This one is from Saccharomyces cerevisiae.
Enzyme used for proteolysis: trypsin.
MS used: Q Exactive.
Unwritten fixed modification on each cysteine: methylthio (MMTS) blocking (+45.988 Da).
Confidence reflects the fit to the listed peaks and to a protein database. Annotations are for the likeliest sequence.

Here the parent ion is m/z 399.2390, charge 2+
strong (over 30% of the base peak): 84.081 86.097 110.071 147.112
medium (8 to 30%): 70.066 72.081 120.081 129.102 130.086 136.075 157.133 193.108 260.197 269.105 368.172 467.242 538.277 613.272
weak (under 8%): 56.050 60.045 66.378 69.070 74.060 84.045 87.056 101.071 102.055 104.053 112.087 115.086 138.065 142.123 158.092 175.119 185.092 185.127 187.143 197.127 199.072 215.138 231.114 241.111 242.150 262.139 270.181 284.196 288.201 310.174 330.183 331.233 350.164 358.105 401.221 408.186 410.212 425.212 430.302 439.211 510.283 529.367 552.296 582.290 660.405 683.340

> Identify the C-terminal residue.
Lysine [K].

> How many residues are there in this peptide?
The peptide has 7 residues.

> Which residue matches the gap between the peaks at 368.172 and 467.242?
With a residue mass of 99.068, valine (V) matches the gap of 99.070.

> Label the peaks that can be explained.
147.112 [y(1) +K], 260.197 [y(2) +L], 331.233 [y(3) +A], 430.302 [y(4) +V], 529.367 [y(5) +V], 660.405 [y(6) +M], 269.105 [b(2) +HM], 368.172 [b(3) +V], 467.242 [b(4) +V], 538.277 [b(5) +A], 129.102 [y(1)-H2O], 130.086 [y(1)-NH3], 350.164 [b(3)-H2O], 241.111 [a(2)], 510.283 [a(5)], 157.133 [int(AL-CO)], 185.127 [int(AL)], 231.114 [int(MV)], 270.181 [int(VVA)], 284.196 [int(VAL)], 330.183 [int(MVV)], 401.221 [int(MVVA)], 72.081 [V immonium], 84.081 [K-NH3 immonium], 86.097 [L/I immonium], 104.053 [M immonium], 110.071 [H immonium]

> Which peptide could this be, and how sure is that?
HMVVALK 99%

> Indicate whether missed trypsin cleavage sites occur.
Zero.